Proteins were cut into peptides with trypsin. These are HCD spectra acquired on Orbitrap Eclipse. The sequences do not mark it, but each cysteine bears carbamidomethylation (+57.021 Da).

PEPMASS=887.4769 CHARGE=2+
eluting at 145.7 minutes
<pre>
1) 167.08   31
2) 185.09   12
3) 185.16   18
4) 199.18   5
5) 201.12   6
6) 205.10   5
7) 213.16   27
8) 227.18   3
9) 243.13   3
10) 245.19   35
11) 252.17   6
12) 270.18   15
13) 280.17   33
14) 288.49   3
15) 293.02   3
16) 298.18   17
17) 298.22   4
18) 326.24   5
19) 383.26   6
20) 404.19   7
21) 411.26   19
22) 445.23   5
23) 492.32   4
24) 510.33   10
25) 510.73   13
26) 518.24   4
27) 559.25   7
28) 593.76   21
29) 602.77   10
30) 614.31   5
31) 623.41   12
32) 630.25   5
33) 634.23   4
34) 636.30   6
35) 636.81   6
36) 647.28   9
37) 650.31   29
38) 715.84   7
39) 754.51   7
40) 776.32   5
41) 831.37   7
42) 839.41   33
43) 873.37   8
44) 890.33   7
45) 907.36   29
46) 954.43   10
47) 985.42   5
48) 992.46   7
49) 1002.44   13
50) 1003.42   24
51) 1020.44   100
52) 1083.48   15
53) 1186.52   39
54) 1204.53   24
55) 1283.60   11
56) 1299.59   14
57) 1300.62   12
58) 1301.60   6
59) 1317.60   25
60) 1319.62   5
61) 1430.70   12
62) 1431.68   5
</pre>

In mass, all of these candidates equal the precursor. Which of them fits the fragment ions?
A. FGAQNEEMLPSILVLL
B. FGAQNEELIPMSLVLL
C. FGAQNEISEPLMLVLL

Candidate A. For the b and y ions, the match counts are 12 for A, 8 for B and 7 for C.

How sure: 99%
Explained peaks: 167.08 PS-H2O internal; 185.09 PS internal; 185.16 LV-CO internal; 201.12 SI internal; 205.10 b2; 213.16 LV internal; 227.18 y2-H2O; 245.19 y2; 280.17 LPS-H2O internal; 298.18 LPS internal; 326.24 y3-H2O; 404.19 b4; 411.26 LPSI internal; 518.24 b5; 623.41 PSILVL internal; 630.25 b6-NH3; 647.28 b6; 754.51 y7; 776.32 b7; 890.33 b8-NH3; 907.36 b8; 1002.44 b9-H2O; 1003.42 b9-NH3; 1020.44 b9; 1186.52 b11-H2O; 1204.53 b11; 1299.59 b12-H2O; 1317.60 b12; 1430.70 b13